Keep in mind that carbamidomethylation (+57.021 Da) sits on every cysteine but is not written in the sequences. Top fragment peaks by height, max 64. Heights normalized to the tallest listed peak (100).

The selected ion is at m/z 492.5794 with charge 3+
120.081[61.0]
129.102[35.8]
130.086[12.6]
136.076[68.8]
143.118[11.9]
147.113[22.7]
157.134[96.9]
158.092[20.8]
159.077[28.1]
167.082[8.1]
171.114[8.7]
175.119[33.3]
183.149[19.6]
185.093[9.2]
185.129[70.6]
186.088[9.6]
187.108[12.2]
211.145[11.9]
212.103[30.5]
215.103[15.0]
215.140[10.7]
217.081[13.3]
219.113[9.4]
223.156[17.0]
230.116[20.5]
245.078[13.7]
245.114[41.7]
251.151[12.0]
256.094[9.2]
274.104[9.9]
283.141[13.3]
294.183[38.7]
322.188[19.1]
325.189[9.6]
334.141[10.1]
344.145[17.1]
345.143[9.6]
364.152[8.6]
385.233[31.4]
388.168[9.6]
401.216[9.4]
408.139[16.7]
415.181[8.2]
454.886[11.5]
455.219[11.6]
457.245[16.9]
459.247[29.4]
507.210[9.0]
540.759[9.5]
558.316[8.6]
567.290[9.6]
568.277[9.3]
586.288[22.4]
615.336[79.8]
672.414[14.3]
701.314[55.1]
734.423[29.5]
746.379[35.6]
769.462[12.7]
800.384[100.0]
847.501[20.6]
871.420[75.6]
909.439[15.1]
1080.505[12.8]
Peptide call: LPNAGNYMGVHFR (99%)
PTMs: none
Elemental formula: C66H98N20O17S
Precursor mass error: +1.6 ppm
Share of listed intensity explained: 31%
Cleavages seen: 11 of 12
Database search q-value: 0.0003
Measured neutral mass: 1474.716 Da
Order taken from the database: G5-N6
Ions assigned:
615.336: y5+
136.076: Imm-Y
120.081: Imm-F
746.379: y6+
175.119: y1+
459.247: y3+
158.092: y1-NH3+
183.149: a2+
322.188: y2+
909.439: y7+
283.141: internal PNA
1080.505: y9+
211.145: b2+
455.219: y7++
454.886: y12+++
567.290: b6+
325.189: b3+
540.759: y9++
558.316: y4+

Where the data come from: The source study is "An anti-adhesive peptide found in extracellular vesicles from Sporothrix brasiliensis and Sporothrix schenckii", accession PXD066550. Sample origin: Sporothrix sp. enzyme=trypsin. Fragmentation was carried out by HCD, with Orbitrap Exploris 480 as the instrument.